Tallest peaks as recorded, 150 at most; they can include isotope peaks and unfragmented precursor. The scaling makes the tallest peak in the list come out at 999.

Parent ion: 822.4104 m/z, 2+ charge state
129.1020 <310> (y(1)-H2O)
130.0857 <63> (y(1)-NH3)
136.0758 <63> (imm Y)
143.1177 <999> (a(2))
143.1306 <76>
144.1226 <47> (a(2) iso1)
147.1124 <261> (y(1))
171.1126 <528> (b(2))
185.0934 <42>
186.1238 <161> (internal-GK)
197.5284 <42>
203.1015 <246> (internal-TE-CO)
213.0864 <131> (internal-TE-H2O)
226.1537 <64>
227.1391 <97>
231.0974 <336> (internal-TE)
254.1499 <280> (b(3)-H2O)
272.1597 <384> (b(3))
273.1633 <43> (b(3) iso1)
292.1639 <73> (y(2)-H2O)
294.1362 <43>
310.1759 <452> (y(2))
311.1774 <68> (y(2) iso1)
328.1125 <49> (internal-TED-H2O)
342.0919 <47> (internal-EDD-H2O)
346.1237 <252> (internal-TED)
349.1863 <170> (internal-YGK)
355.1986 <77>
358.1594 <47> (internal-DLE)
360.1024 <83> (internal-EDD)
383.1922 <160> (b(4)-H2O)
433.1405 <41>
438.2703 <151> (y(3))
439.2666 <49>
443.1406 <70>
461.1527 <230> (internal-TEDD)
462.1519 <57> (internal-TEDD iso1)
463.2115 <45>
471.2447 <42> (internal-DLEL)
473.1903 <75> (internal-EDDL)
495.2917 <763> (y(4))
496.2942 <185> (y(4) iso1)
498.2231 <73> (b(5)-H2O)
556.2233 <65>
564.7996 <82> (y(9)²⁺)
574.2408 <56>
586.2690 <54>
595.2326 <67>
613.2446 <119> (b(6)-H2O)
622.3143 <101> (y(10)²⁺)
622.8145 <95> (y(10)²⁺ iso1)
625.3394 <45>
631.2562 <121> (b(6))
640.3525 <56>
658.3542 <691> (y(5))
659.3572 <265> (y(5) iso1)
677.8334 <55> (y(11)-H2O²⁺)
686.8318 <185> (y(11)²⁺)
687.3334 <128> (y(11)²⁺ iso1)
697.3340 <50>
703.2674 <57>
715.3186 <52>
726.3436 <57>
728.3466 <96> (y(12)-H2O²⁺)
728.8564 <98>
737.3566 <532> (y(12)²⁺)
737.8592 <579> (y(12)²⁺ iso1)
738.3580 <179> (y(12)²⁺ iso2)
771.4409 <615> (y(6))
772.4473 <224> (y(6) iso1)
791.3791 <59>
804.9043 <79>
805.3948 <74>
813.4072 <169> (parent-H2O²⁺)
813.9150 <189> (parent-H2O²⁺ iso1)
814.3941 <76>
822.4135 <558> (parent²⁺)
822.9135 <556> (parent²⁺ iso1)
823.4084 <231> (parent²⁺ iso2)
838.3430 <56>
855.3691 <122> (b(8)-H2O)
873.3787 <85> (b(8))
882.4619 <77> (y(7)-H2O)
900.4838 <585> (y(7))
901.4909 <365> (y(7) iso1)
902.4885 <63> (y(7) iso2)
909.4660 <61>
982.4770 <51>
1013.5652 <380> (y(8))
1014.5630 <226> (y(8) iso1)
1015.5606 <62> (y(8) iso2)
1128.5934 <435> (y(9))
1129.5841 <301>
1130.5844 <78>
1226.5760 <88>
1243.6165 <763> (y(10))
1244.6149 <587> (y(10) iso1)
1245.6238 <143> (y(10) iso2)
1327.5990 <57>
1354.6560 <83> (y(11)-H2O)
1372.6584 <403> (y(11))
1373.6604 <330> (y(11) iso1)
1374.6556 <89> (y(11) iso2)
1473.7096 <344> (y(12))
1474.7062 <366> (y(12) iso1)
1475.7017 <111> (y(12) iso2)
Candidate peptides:
1) GLTEDDLELYGKYK | 0.99
Modifications: none | Molecular formula: C74H114N16O26 | Theoretical neutral mass: 1642.8090 Da | Intensity explained: 89% | Bonds covered: 12 of 13 | Species: Eubacterium maltosivorans

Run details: The biological source of the sample is Eubacterium maltosivorans. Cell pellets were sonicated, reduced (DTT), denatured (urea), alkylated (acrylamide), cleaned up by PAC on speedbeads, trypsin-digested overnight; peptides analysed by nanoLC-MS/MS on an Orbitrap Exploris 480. The sample: material: cells; medium: basal medium with 2.5 g/L peptone and 2.5 g/L yeast extract; time: late exponential phase. Proteolysis was carried out with trypsin. Data were collected with HCD fragmentation on Orbitrap Exploris 480.